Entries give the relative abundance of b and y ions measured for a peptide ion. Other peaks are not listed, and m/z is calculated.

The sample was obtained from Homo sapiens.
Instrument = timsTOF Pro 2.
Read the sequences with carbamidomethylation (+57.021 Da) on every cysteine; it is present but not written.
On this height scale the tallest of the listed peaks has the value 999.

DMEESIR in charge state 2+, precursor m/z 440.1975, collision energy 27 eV
633.320,999 (y5+)|504.278,340 (y4+)|375.235,110 (y3+)|247.075,55 (b2+)|288.203,43 (y2+)|376.117,37 (b3+)|
764.361,28 (y6+)|505.160,27 (b4+)

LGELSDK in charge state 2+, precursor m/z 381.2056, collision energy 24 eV
648.320,999 (y6+)|591.298,346 (y5+)|349.172,308 (y3+)|300.155,201 (b3+)|462.256,167 (y4+)|262.140,152 (y2+)|
615.298,73 (b6+)

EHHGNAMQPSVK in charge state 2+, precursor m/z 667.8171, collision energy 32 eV
404.168,999 (b3+)|1068.526,694 (y10+)|931.467,666 (y9+)|777.310,652 (b7+)|430.266,638 (y4+)|874.445,624 (y8+)|
905.368,541 (b8+)|267.109,375 (b2+)|760.402,139 (y7+)

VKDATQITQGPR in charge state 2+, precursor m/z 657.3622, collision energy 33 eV
799.442,999 (y7+)|1086.554,935 (y10+)|558.299,872 (y5+)|971.527,797 (y9+)|515.282,723 (b5+)|900.490,691 (y8+)|
671.383,659 (y6+)|228.171,617 (b2+)|985.531,553 (b9+)|857.473,521 (b8+)|329.193,468 (y3+)|343.198,468 (b3+)|
414.235,468 (b4+)|756.425,457 (b7+)|1042.553,298 (b10+)|643.341,234 (b6+)

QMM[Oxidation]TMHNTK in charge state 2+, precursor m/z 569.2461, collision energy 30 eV
499.262,999 (y4+)|407.142,764 (b3+)|878.386,752 (y7+)|362.203,729 (y3+)|630.303,658 (y5+)|776.289,529 (b6+)|
731.350,411 (y6+)|639.230,306 (b5+)|1009.426,306 (y8+)|890.332,118 (b7+)

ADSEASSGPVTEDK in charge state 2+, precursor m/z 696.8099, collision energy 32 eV
919.437,999 (y9+)|832.405,769 (y8+)|474.183,670 (b5+)|745.373,527 (y7+)|648.247,509 (b7+)|561.215,416 (b6+)|
901.390,397 (b10+)|990.474,360 (y10+)|492.230,304 (y4+)|688.351,279 (y6+)|705.269,242 (b8+)|1002.437,211 (b11+)|
403.146,186 (b4+)|1131.480,87 (b12+)|1206.548,87 (y12+)|391.182,62 (y3+)|1119.516,62 (y11+)

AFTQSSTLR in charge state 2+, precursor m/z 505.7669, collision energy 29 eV
476.283,999 (y4+)|219.113,885 (b2+)|691.373,874 (y6+)|836.415,806 (b8+)|792.421,795 (y7+)|939.489,601 (y8+)|
563.315,568 (y5+)|622.283,500 (b6+)

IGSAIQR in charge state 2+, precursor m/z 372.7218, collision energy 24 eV
631.352,999 (y6+)|574.331,265 (y5+)|303.178,245 (y2+)|416.262,200 (y3+)|487.299,192 (y4+)|329.182,133 (b4+)|
442.266,107 (b5+)

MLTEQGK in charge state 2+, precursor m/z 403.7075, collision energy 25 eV
562.283,999 (y5+)|675.367,791 (y6+)|461.235,193 (y4+)|332.193,163 (y3+)|204.134,89 (y2+)|660.302,44 (b6+)

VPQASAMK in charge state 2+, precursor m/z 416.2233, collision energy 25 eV
635.318,999 (y6+)|507.260,418 (y5+)|732.371,308 (y7+)|278.153,250 (y2+)|436.222,223 (y4+)|197.128,152 (b2+)|
554.293,133 (b6+)|349.190,121 (y3+)|483.256,98 (b5+)|685.334,23 (b7+)